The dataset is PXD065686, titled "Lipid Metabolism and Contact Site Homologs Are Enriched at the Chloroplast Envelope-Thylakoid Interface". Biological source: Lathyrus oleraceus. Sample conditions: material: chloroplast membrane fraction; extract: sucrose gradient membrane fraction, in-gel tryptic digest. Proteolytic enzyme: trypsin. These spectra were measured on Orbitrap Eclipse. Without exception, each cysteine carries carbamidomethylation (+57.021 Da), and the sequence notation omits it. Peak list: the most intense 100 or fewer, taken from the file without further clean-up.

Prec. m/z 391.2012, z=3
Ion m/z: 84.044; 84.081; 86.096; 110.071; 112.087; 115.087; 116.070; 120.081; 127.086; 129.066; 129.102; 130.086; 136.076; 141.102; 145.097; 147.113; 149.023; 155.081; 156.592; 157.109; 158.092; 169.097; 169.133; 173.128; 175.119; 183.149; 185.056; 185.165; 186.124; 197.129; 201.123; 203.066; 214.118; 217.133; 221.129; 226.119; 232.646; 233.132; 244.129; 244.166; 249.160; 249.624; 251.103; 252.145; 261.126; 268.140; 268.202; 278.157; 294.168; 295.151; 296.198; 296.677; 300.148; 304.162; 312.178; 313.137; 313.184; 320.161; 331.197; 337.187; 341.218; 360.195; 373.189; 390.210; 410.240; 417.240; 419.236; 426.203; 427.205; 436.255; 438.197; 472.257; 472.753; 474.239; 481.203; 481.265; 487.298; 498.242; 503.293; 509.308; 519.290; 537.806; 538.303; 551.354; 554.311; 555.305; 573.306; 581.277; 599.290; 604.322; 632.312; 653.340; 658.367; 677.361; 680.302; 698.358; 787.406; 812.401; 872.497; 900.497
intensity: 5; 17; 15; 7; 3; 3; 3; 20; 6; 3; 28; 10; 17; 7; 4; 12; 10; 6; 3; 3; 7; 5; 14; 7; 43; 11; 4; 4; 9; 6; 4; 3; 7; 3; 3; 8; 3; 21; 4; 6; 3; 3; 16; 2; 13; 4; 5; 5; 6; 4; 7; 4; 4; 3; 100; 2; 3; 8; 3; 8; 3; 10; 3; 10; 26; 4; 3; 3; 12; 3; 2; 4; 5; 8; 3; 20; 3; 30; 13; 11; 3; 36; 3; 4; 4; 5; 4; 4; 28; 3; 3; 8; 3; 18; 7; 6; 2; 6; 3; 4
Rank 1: M[+15.9949]LVNVTADHR
How sure: 0.99
Modified residues: oxidation on M1 | Molecular formula: C48H82N16O16S | Explained intensity: 44% | Bond coverage: 8 of 9 | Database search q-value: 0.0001 | Organism: Pisum sativum | Residues whose order the peaks leave open: M1-L2
Assigned peaks: y1 = 175.119, y2 = 312.178, y2++ = 156.592, y3 = 427.205, y4 = 498.242, y4++ = 249.624, y5 = 599.290, y5++ = 300.148, y6 = 698.358, y7 = 812.401, b2 = 261.126, b3 = 360.195, b4 = 474.239, b5 = 573.306, y1-H2O = 157.109, y1-NH3 = 158.092, y2-H2O = 294.168, y2-NH3 = 295.151, y5-H2O = 581.277, b2-CH4SO = 197.129, b3-CH4SO = 296.198, b4-CH4SO = 410.240, b5-CH4SO = 509.308, a2 = 233.132, imm L/I = 86.096, imm H = 110.071, imm R-NH3 = 112.087, y2 isotope = 313.184